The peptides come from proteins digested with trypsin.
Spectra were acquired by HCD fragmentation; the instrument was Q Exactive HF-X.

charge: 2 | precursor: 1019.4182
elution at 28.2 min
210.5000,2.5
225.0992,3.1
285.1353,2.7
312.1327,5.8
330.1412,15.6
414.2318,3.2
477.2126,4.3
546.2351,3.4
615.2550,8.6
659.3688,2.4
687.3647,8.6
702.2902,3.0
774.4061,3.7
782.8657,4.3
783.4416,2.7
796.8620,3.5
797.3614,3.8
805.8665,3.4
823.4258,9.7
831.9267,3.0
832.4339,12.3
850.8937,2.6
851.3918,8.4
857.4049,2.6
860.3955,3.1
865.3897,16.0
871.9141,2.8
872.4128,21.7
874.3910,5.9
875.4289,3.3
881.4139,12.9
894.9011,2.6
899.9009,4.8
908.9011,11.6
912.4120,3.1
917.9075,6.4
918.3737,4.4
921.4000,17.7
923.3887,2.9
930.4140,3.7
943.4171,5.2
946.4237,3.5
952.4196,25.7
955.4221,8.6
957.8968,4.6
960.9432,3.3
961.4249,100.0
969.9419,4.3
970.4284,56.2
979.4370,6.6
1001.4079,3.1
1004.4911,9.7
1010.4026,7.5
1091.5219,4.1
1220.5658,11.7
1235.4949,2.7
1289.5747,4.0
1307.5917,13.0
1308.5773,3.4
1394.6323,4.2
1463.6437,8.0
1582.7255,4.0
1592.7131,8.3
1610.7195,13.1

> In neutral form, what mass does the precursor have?
The m/z less the proton mass (1.00728), all multiplied by 2, is 2036.822 Da.

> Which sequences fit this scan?
R(+6.02)GGHSSVSTESESSS(+79.97)FHSS, 95%

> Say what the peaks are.
970.4284  prec-98^2
330.1412  y3
1610.7195  b16-98
1307.5917  b13
1220.5658  b12
1004.4911  b10
687.3647  b7
1463.6437  b15-98
1010.4026  prec-18^2
917.9075  b18-98^2
874.3910  b17-98^2
312.1327  y3-18
957.8968  b18-18^2
477.2126  y4
1394.6323  b14
1091.5219  b11
1289.5747  b13-18
774.4061  b8
805.8665  b16-98^2
546.2351  y5-98
414.2318  b4
923.3887  b17^2
659.3688  a7

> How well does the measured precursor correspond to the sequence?
The m/z calculates to 1019.4157, so the error is +2.5 ppm.

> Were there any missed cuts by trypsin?
None.

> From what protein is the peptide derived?
C-X-C chemokine receptor type 4 (CXCR4, P61073), residues 334 to 352.